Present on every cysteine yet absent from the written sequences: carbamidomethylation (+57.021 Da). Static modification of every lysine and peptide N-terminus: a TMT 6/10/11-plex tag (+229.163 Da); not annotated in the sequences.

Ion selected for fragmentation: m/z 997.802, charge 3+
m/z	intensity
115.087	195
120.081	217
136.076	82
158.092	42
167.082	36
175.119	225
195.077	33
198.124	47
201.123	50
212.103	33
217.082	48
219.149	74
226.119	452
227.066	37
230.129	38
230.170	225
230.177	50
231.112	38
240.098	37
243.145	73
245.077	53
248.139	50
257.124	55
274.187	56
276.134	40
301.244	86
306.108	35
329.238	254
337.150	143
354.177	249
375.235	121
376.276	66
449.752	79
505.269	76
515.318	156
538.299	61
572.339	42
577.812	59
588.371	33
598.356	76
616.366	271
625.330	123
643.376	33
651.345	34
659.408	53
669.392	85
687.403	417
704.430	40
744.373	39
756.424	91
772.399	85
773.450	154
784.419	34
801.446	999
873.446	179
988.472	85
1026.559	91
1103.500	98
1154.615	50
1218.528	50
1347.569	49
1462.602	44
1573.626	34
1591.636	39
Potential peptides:
* VWTANPQQFVEDEDDDTFSYTVR | 99%
Share of listed intensity explained: 81%
Bond coverage: 20 of 22
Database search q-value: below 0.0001
Protein match: Importin-9 (IPO9, Q96P70)
Protein's organism: Homo sapiens
Stretches of unproven order: P6-Q7, F9-V10
Interpreted peaks: 801.446 -> b5 | 226.119 -> int. PQ | 687.403 -> b4 | 616.366 -> b3 | 329.238 -> b1 | 354.177 -> int. PQQ | 175.119 -> y1 | 230.170 -> tag ion | 120.081 -> imm. F | 873.446 -> y7 | 515.318 -> b2 | 773.450 -> a5 | 625.330 -> y5 | 375.235 -> y3 | 1103.500 -> y9 | 1026.559 -> b7 | 301.244 -> a1 | 669.392 -> b4-H2O | 772.399 -> y6 | 988.472 -> y8 | 136.076 -> imm. Y | 598.356 -> b3-H2O | 538.299 -> y4 | 274.187 -> y2 | 257.124 -> int. QQ | 245.077 -> int. ED | 659.408 -> a4 | 1218.528 -> y10 | 1154.615 -> b8 | 248.139 -> int. QF-CO | 201.123 -> int. TV | 1347.569 -> y11 | 217.082 -> int. DT | 198.124 -> int. PQ-CO | 1462.602 -> y12 | 158.092 -> y1-NH3 | 276.134 -> int. QF | 1591.636 -> y13 | 227.066 -> int. ED-H2O | 1573.626 -> y13-H2O | 784.419 -> b5-NH3 | 212.103 -> int. NP | 588.371 -> a3

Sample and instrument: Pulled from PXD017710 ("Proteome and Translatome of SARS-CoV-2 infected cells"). Sampled organism(s): Homo sapiens. Recorded for this sample: run type: fraction series; material: cells; fraction: 3. The enzyme used for digestion was trypsin. Setup: Q Exactive HF, HCD.